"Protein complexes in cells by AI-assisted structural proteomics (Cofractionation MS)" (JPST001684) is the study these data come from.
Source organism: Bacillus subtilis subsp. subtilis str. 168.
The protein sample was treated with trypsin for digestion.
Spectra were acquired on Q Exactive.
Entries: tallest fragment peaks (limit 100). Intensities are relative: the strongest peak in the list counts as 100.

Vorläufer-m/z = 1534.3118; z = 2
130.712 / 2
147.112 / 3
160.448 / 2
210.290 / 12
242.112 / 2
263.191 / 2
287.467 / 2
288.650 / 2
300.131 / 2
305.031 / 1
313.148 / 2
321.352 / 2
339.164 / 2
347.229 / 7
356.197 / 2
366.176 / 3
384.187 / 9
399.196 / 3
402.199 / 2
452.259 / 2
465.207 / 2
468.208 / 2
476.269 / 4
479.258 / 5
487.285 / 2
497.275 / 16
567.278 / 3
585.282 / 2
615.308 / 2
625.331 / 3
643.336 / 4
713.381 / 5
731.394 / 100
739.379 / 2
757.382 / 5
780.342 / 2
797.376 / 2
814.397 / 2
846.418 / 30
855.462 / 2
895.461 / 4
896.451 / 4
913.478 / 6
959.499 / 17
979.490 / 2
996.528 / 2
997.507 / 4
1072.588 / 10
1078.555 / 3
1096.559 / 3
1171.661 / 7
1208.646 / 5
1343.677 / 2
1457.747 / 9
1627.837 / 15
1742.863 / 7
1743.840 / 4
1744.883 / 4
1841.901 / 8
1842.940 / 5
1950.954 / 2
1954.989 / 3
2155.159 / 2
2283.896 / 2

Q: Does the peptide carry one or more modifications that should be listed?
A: No modifications to list.

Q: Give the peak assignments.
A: 147.112 is y(1), 347.229 is y(3), 476.269 is y(4), 731.394 is y(7), 846.418 is y(8), 959.499 is y(9), 1072.588 is y(10), 1171.661 is y(11), 1457.747 is y(14), 1627.837 is y(16), 1742.863 is y(17), 2155.159 is y(21), 402.199 is b(5), 643.336 is b(7), 757.382 is b(8), 814.397 is b(9), 913.478 is b(10), 713.381 is y(7)-H2O, 384.187 is b(5)-H2O, 497.275 is b(6)-H2O, 625.331 is b(7)-H2O, 739.379 is b(8)-H2O, 797.376 is b(9)-NH3, 895.461 is b(10)-H2O, 896.451 is b(10)-NH3, 996.528 is b(11)-H2O, 997.507 is b(11)-NH3, 1096.559 is b(12)-NH3, 1208.646 is b(13)-H2O, 300.131 is int. QNG, 399.196 is int. QNGV, 585.282 is int. PSAETV

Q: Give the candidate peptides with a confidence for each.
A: AATGTIQNGVTVIVDGINGDVIIDPSAETVK (confidence 99%)